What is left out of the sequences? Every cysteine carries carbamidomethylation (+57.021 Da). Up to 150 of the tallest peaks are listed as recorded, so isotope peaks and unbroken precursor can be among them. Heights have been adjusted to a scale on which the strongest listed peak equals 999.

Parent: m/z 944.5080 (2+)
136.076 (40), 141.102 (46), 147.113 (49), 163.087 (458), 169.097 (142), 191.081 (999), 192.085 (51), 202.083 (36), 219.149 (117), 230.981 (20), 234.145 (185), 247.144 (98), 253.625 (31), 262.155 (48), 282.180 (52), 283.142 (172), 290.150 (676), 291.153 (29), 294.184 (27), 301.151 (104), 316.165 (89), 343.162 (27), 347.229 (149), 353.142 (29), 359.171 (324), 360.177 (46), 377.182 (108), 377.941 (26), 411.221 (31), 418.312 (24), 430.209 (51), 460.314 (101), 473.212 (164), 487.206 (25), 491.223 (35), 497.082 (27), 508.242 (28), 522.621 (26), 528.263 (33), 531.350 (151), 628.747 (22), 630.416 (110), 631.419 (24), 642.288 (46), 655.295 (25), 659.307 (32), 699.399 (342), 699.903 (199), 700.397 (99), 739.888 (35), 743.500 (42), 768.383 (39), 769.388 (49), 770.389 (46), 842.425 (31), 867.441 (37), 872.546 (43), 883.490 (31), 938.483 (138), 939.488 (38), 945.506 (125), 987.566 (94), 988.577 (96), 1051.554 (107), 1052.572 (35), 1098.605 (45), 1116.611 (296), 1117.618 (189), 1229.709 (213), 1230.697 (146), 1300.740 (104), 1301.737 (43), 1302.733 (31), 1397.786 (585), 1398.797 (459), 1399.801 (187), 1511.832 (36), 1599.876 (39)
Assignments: 141.10 int. PA-CO, 147.11 y1+, 163.09 a1+, 169.10 int. PA, 191.08 b1+, 192.09 b1+ isotope, 202.08 int. SN, 234.15 y2+, 262.16 a2+, 282.18 int. PAI, 283.14 int. NPA, 290.15 b2+, 291.15 b2+ isotope, 301.15 int. VSN, 347.23 y3+, 359.17 b3-H2O+, 360.18 b3-H2O+ isotope, 377.18 b3+, 411.22 int. PAIE, 460.31 y4+, 473.21 b4-H2O+, 487.21 int. IEDE, 491.22 b4+, 531.35 y5+, 630.42 y6+, 631.42 y6+ isotope, 642.29 b6-NH3+, 655.30 int. PAIEDE, 659.31 b6+, 699.40 y13++, 699.90 y13++ isotope, 743.50 y7+, 872.55 y8+, 987.57 y9+, 988.58 y9+ isotope, 1098.61 y10-H2O+, 1116.61 y10+, 1117.62 y10+ isotope, 1229.71 y11+, 1300.74 y12+, 1301.74 y12+ isotope, 1302.73 y12+ 2nd isotope, 1397.79 y13+, 1398.80 y13+ isotope, 1399.80 y13+ 2nd isotope, 1511.83 y14+
Sequences that fit:
* (+43.01)-FVSNPAIEDEIVALLSK [good]
Modifications: carbamylation on the N-terminus
Theoretical neutral mass: 1886.9989 Da
Bond coverage: 16 of 16
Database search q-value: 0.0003
Protein: Prosaposin (NEMVEDRAFT_v1g248018, A7SXX5)
Protein positions: 143-159
Organism: Nematostella vectensis
Stretches of unproven order: none

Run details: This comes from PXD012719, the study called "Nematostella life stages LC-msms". Taxon: Nematostella vectensis. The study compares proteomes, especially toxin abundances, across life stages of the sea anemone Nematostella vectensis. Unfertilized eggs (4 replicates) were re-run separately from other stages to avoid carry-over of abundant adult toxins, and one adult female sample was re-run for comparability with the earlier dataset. The peptides result from digestion with trypsin. The instrument in this experiment was Q Exactive; ions were fragmented by HCD.